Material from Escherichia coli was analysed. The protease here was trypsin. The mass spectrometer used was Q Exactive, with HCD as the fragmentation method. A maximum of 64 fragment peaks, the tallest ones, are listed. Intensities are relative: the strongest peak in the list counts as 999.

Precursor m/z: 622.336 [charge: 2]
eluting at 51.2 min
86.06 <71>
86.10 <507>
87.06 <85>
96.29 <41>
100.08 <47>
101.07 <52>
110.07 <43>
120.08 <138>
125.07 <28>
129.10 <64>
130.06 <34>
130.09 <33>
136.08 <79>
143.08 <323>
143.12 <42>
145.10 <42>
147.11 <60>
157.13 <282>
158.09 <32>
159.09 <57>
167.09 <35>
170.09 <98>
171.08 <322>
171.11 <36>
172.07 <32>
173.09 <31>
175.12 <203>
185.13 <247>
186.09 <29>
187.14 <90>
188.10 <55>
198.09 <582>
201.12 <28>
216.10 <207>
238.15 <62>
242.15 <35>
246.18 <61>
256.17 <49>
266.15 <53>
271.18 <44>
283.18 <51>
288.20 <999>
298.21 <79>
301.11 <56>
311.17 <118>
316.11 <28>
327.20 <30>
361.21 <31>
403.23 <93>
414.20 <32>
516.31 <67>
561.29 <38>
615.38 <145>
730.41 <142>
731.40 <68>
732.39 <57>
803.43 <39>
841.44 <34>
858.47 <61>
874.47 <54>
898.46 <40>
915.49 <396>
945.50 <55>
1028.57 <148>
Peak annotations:
y2+	288.20
b2-H2O+	198.09
immonium L/I	86.10
y8+	915.49
b2+	216.10
y1+	175.12
y9+	1028.57
y5+	615.38
y6+	730.41
b3-H2O+	311.17
y3+	403.23
a1+	87.06
y4+	516.31
y7+	858.47
internal-GQD	301.11
a2+	188.10
immonium Q	101.07
y2-NH3+	271.18
internal-LG-CO	143.12
y8-NH3+	898.46
internal-LG	171.11
b8+	841.44
internal-LGQD	414.20
y1-NH3+	158.09
internal-GQ	186.09
Leading candidate: (cam)-GTLGQDVIDIR, probability 0.70
Precursor neutral mass: 1242.657 Da